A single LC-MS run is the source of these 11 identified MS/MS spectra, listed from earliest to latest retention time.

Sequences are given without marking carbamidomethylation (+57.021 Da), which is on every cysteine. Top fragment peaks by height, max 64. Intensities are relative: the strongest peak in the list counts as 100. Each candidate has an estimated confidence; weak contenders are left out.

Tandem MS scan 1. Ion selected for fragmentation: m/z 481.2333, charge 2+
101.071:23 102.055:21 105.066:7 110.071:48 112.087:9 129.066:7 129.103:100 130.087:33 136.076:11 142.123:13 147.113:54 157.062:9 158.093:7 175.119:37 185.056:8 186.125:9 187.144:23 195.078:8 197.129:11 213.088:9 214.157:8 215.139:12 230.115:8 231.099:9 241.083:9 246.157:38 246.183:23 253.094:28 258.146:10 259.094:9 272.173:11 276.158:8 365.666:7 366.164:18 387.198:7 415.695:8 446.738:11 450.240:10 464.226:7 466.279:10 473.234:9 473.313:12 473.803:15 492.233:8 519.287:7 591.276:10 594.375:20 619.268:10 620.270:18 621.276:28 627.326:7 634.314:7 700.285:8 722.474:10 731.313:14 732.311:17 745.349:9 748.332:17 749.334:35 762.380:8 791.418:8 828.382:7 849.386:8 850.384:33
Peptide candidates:
1. LTQEEDAR 90%
Fragment matches: [(101.071, "imm(Q)"), (102.055, "imm(E)"), (112.087, "imm(R-NH3)"), (158.093, "y1-NH3+"), (175.119, "y1+"), (187.144, "a2+"), (197.129, "b2-H2O+"), (215.139, "b2+"), (246.157, "y2+"), (619.268, "y5+")]

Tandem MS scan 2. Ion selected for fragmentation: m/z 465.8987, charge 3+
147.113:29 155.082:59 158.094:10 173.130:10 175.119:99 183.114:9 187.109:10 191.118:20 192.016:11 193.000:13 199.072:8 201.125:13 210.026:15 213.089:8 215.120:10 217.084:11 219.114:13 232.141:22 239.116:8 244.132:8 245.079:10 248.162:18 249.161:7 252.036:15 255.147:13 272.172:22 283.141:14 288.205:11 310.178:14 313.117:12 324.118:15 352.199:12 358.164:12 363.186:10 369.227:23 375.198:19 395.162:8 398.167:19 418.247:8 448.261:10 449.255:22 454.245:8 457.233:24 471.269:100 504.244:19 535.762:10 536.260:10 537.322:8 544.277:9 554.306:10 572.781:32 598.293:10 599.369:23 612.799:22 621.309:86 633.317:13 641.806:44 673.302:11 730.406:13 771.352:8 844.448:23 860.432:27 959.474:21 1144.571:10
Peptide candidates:
1. GPPGQDNMKPAQR 99%
Fragment matches: [(155.082, "b2+"), (158.094, "y1-NH3+"), (175.119, "y1+"), (283.141, "int PGQ"), (398.167, "int PGQD"), (454.245, "y4-NH3+"), (471.269, "y4+"), (535.762, "y9-NH3++"), (536.260, "y9-NH3++ M+1"), (544.277, "y9++"), (572.781, "y10++"), (599.369, "y5+"), (612.799, "y11-NH3++"), (621.309, "y11++"), (730.406, "y6+"), (844.448, "y7+"), (959.474, "y8+")]

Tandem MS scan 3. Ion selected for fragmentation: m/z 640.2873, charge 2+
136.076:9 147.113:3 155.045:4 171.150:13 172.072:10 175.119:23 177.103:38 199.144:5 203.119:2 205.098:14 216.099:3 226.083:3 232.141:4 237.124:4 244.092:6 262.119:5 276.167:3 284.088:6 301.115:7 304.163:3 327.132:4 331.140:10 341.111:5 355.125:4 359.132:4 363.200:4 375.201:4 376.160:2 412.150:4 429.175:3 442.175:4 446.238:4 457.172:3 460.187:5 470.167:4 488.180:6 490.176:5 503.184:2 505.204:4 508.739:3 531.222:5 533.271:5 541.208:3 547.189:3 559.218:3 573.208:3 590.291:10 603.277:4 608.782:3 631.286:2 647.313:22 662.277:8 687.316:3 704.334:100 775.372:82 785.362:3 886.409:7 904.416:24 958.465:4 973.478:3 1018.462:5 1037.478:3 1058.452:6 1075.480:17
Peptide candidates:
1. GFGNEAGGGSAAER 99%
Fragment matches: [(172.072, "int GN"), (175.119, "y1+"), (177.103, "a2+"), (205.098, "b2+"), (216.099, "int GSA"), (226.083, "int NE-H2O"), (244.092, "int NE"), (262.119, "b3+"), (301.115, "int GNE"), (304.163, "y2+"), (359.132, "b4-NH3+"), (375.201, "y3+"), (376.160, "b4+"), (446.238, "y4+"), (488.180, "b5-NH3+"), (505.204, "b5+"), (533.271, "y5+"), (559.218, "b6-NH3+"), (590.291, "y6+"), (631.286, "parent-H2O++"), (647.313, "y7+"), (704.334, "y8+"), (775.372, "y9+"), (886.409, "y10-H2O+"), (904.416, "y10+"), (1018.462, "y11+"), (1058.452, "y12-NH3+"), (1075.480, "y12+")]

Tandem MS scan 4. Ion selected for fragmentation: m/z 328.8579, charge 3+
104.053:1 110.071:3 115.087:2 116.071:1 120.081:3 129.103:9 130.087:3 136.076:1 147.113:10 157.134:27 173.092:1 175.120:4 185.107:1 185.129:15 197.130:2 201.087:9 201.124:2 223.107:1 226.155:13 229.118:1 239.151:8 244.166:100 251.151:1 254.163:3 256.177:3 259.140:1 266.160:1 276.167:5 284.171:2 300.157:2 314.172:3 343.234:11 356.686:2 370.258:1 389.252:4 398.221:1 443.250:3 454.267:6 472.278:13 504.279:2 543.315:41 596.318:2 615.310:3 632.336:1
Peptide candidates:
1. VRPQDLTR 90%
Fragment matches: [(120.081, "b2-NH3++"), (175.120, "y1+"), (239.151, "b2-NH3+"), (256.177, "b2+"), (259.140, "y2-NH3+"), (276.167, "y2+"), (356.686, "y6-NH3++"), (389.252, "y3+"), (443.250, "y7++"), (504.279, "y4+"), (596.318, "b5+"), (615.310, "y5-NH3+"), (632.336, "y5+")]

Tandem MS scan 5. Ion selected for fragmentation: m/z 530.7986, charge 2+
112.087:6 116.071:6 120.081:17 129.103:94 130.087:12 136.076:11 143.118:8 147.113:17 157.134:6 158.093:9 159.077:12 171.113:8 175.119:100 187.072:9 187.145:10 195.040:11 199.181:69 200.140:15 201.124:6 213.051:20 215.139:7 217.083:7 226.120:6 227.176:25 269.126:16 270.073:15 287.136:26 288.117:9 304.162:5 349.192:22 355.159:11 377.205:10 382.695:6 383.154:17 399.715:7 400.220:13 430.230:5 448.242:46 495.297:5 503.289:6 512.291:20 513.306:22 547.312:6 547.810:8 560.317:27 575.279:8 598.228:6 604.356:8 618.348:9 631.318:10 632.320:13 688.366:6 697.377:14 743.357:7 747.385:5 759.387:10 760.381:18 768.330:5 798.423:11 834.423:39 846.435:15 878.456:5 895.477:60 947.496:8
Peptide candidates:
1. LISEAVATEK 99%
Fragment matches: [(129.103, "y1-H2O+"), (130.087, "y1-NH3+"), (147.113, "y1+"), (199.181, "a2+"), (227.176, "b2+"), (377.205, "y3+"), (430.230, "y4-H2O+"), (448.242, "y4+"), (547.312, "y5+"), (618.348, "y6+"), (747.385, "y7+"), (834.423, "y8+")]

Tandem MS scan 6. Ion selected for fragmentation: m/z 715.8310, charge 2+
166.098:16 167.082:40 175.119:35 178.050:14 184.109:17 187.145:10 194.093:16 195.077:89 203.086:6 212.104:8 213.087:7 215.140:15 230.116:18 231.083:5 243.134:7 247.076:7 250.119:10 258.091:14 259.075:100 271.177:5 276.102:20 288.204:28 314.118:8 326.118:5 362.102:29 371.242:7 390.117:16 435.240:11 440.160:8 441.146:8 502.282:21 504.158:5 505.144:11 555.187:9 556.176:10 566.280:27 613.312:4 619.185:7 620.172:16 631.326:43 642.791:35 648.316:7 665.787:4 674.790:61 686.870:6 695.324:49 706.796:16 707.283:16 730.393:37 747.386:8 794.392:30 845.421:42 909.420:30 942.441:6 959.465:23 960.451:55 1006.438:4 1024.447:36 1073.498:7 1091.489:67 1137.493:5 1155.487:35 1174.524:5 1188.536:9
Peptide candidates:
1. IEDNPDVNMDLR 90%
Fragment matches: [(175.119, "y1+"), (215.140, "a2+"), (243.134, "b2+"), (271.177, "y2-NH3+"), (288.204, "y2+"), (648.316, "y5+"), (747.386, "y6+"), (942.441, "y8-NH3+"), (959.465, "y8+"), (1073.498, "y9+"), (1188.536, "y10+")]
Likely co-fragmented peptide: QM(+15.99)MDDVEMM(+15.99)IR/2 at m/z 715.79, with b2+ 276.102, y3+ 435.240, y4+ 566.280, y5+ 695.324, y6+ 794.392, y7+ 909.420, y8+ 1024.447, y9+ 1155.487

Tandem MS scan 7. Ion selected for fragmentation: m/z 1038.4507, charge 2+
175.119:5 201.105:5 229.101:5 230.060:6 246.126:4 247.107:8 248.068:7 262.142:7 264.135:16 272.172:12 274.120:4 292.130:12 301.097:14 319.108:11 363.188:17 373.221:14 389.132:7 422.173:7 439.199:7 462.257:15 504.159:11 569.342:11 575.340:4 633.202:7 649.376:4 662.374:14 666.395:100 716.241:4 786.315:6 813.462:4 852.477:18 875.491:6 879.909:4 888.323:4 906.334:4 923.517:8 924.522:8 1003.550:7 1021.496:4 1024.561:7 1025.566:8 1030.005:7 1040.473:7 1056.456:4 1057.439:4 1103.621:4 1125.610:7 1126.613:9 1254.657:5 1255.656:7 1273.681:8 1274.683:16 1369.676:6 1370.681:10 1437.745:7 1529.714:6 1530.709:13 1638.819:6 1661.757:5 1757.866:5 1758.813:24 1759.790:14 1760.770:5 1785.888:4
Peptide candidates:
1. CSAPMCDETTAWPPVTPR 99%
Fragment matches: [(175.119, "y1+"), (230.060, "b2-H2O+"), (248.068, "b2+"), (272.172, "y2+"), (301.097, "b3-H2O+"), (319.108, "b3+"), (373.221, "y3+"), (389.132, "int PMC"), (504.159, "int PMCD"), (569.342, "y5+"), (633.202, "int PMCDE"), (666.395, "y6+"), (852.477, "y7+"), (923.517, "y8+"), (924.522, "y8+ M+1"), (1024.561, "y9+"), (1025.566, "y9+ M+1"), (1125.610, "y10+"), (1126.613, "y10+ M+1"), (1254.657, "y11+"), (1369.676, "y12+"), (1529.714, "y13+")]
Likely co-fragmented peptide: QYFSNYGNVQNVSIVTDK/2 at m/z 1038.51, with y2+ 262.142, b2+ 292.130, y3+ 363.188, b3+ 439.199, y4+ 462.257, y5+ 575.340, y6+ 662.374, y8+ 875.491, y9+ 1003.550, y12+ 1273.681

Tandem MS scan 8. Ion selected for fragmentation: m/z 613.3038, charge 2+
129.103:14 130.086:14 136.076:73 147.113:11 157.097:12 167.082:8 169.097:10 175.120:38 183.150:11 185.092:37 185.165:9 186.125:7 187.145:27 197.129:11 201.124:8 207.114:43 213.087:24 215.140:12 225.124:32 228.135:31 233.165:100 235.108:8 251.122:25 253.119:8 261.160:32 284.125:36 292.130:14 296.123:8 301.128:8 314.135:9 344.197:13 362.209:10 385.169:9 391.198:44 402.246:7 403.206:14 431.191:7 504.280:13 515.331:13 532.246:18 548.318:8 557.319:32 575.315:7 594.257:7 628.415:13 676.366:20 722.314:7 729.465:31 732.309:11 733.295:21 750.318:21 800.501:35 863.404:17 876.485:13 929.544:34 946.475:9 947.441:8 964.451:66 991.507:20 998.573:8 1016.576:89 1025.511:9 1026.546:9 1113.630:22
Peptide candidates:
1. SFDSLTADLTR 90%
Fragment matches: [(175.120, "y1+"), (207.114, "a2+"), (235.108, "b2+"), (504.280, "y4+"), (532.246, "b5-H2O+"), (575.315, "y5+"), (676.366, "y6+"), (876.485, "y8+"), (991.507, "y9+")]
Likely co-fragmented peptide: IPSEATLINIR/2 at m/z 613.86, with y3+ 402.246, y4+ 515.331, y5+ 628.415, y6+ 729.465, y7+ 800.501, y8+ 929.544, y9+ 1016.576, y10+ 1113.630

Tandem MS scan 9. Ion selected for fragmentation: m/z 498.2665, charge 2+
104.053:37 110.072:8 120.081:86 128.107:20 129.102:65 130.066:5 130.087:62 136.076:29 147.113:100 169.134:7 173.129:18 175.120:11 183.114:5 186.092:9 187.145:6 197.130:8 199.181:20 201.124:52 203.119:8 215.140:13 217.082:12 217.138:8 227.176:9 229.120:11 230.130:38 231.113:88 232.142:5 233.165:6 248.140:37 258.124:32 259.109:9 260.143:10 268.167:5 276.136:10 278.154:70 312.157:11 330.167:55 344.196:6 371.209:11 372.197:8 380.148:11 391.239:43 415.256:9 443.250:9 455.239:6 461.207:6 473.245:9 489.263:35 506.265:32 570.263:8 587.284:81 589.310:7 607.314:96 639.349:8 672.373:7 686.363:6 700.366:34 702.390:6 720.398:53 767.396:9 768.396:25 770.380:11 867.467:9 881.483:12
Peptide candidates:
1. QFLTDLMK 99%
Fragment matches: [(104.053, "imm(M)"), (120.081, "imm(F)"), (129.102, "y1-H2O+"), (130.087, "y1-NH3+"), (147.113, "y1+"), (187.145, "int LT-CO"), (197.130, "int LT-H2O"), (201.124, "int DL-CO"), (215.140, "int LT"), (217.082, "int TD"), (229.120, "int DL"), (248.140, "a2+"), (258.124, "b2-H2O+"), (259.109, "b2-NH3+"), (260.143, "y2-H2O+"), (276.136, "b2+"), (278.154, "y2+"), (312.157, "int LTD-H2O"), (330.167, "int LTD"), (371.209, "b3-H2O+"), (372.197, "b3-NH3+"), (391.239, "y3+"), (443.250, "int LTDL"), (461.207, "int TDLM"), (473.245, "b4-NH3+"), (489.263, "parent-H2O++"), (506.265, "y4+"), (587.284, "b5-H2O+"), (607.314, "y5+"), (700.366, "b6-H2O+"), (702.390, "y6-H2O+"), (720.398, "y6+"), (867.467, "y7+")]

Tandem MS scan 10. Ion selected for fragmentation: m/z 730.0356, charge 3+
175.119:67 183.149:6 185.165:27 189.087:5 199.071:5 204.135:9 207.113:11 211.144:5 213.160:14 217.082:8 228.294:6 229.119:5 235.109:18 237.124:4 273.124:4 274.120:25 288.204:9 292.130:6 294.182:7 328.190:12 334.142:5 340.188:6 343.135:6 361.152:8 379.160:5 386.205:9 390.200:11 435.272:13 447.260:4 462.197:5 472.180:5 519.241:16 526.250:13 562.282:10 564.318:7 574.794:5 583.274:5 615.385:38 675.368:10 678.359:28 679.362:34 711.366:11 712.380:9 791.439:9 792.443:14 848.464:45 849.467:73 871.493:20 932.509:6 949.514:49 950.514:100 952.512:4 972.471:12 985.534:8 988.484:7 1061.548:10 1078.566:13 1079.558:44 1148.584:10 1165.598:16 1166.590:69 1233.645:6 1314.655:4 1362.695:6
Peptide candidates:
1. VLYTSDFETFNPVIDKDGK 90%
Fragment matches: [(185.165, "a2+"), (204.135, "y2+"), (213.160, "b2+"), (447.260, "y4+"), (562.282, "y5+"), (675.368, "y6+"), (871.493, "y8+"), (985.534, "y9+"), (988.484, "y17++"), (1233.645, "y11+"), (1362.695, "y12+")]

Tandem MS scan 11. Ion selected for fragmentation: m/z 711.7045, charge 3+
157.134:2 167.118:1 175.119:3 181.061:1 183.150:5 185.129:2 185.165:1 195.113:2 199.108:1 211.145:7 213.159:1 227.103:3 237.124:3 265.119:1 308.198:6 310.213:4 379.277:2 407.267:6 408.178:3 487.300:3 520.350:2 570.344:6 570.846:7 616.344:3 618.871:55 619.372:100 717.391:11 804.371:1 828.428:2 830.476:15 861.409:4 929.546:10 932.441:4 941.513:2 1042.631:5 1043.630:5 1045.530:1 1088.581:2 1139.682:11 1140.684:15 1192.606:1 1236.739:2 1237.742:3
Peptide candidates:
1. TYLEHLAIFLAGNEEREK 90%
Fragment matches: [(237.124, "a2+"), (265.119, "b2+"), (828.428, "b7+"), (861.409, "y7+"), (932.441, "y8+"), (941.513, "b8+"), (1045.530, "y9+"), (1088.581, "b9+"), (1192.606, "y10+")]
Likely co-fragmented peptide: LAPPLVITEAQIR/2 at m/z 710.93, with y1+ 175.119, b2+ 185.129, y4+ 487.300, y5+ 616.344, y6+ 717.391, y7+ 830.476, y8+ 929.546, y9+ 1042.631, y10+ 1139.682, y11+ 1236.739

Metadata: The specimen is from Bombyx mori. The digesting enzyme was trypsin. Recorded with HCD fragmentation (instrument: Orbitrap Exploris 480).